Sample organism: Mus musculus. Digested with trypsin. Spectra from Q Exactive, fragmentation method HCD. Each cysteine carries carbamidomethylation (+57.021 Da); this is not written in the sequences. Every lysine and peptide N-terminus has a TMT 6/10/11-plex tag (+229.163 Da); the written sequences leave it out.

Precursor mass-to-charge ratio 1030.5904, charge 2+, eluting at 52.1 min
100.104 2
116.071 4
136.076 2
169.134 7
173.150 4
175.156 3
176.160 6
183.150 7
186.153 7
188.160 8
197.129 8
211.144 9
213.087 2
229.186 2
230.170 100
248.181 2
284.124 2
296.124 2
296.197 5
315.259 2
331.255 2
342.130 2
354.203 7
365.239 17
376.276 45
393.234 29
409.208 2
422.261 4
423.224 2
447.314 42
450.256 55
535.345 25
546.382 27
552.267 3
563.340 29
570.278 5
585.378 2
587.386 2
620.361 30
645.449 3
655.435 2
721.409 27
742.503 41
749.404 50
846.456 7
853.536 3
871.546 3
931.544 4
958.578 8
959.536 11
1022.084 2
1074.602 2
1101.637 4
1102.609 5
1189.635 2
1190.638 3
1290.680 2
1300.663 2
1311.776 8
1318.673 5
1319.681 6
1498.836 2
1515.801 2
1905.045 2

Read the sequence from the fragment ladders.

The precursor at m/z 1030.5904 with charge 2+ has a neutral mass of 2059.166 Da.

For the y series, read from the C-terminus and start from water plus a proton (19.018):
y1 376.276: +357.258 = K(+229.16)
y2 447.314: +71.038 = A
y3 546.382: +99.068 = V
y4 645.449: +99.067 = V
y5 742.503: +97.054 = P
y6 871.546: +129.043 = E
y7 958.578: +87.032 = S
y8 1101.637: +143.059 = E(+14.02)
y10 1311.776: +210.139 = a gap that could be L/I + P
End of the y ladder to MH+: 748.40 = a gap that this step does not resolve

With a proton (1.007) as the starting point, the b ladder from the N-terminus reads:
b1 393.234: +392.227 = Y with the terminal +229.16
b2 450.256: +57.022 = G
b3 563.340: +113.084 = L/I
b4 620.361: +57.021 = G
b5 749.404: +129.043 = E
b6 846.456: +97.052 = P
b7 959.536: +113.080 = L/I
b8 1102.609: +143.073 = E(+14.02)
b9 1189.635: +87.026 = S
b10 1318.673: +129.038 = E

So the match is YGIGEPLE(+14.02)SEPVVAK, and its mass works out to 2059.161 Da. These steps cannot tell L from I.

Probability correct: 90%
Fragment ions: 136.076 = imm. Y, 169.134 = int. PV-CO, 183.150 = int. PL-CO, 197.129 = int. PV, 211.144 = int. PL, 230.170 = intact tag, 284.124 = int. GEP, 296.197 = int. PVV, 354.203 = int. PLE(+14.02), 365.239 = a1, 376.276 = y1, 393.234 = b1, 422.261 = a2, 447.314 = y2, 450.256 = b2, 535.345 = a3, 546.382 = y3, 563.340 = b3, 570.278 = int. PLE(+14.02)SE, 620.361 = b4, 645.449 = y4, 721.409 = a5, 742.503 = y5, 749.404 = b5, 846.456 = b6, 853.536 = y6-H2O, 871.546 = y6, 931.544 = a7, 958.578 = y7, 959.536 = b7, 1022.084 = prec-NH3^2, 1074.602 = a8, 1101.637 = y8, 1102.609 = b8, 1189.635 = b9, 1190.638 = b9 iso1, 1290.680 = a10, 1300.663 = b10-H2O, 1311.776 = y10, 1318.673 = b10, 1319.681 = b10 iso1